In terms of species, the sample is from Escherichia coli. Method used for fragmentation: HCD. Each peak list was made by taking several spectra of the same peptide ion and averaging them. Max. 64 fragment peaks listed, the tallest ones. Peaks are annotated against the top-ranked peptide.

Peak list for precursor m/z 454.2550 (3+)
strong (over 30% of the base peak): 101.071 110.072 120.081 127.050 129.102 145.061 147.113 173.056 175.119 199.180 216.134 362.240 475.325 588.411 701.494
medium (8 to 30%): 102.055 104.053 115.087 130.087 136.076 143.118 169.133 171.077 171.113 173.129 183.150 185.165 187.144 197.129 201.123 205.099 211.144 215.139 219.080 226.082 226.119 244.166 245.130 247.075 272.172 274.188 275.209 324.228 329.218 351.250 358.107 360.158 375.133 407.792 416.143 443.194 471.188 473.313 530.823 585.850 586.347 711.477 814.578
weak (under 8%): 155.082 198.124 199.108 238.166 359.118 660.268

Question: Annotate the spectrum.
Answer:
147.113,y(1) +K
275.209,y(2) +K
362.240,y(3) +S
475.325,y(4) +L
238.166,y(4)++
588.411,y(5) +L
701.494,y(6) +L
351.250,y(6)++
814.578,y(7) +I
407.792,y(7)++
473.313,y(8)++ +M
530.823,y(9)++ +D
173.056,b(2) +GD
416.143,b(4) +QD
660.268,b(6) +MI
129.102,y(1)-H2O
130.087,y(1)-NH3
585.850,y(10)-H2O++
586.347,y(10)-NH3++
145.061,a(2)
329.218,int(LSK)
359.118,int(DQD)
360.158,int(DMI)
375.133,int(QDM)
101.071,imm Q
104.053,imm M

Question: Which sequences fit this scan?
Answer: GDQDMILLLSKK
Est. probability: 99%
Next best: nothing close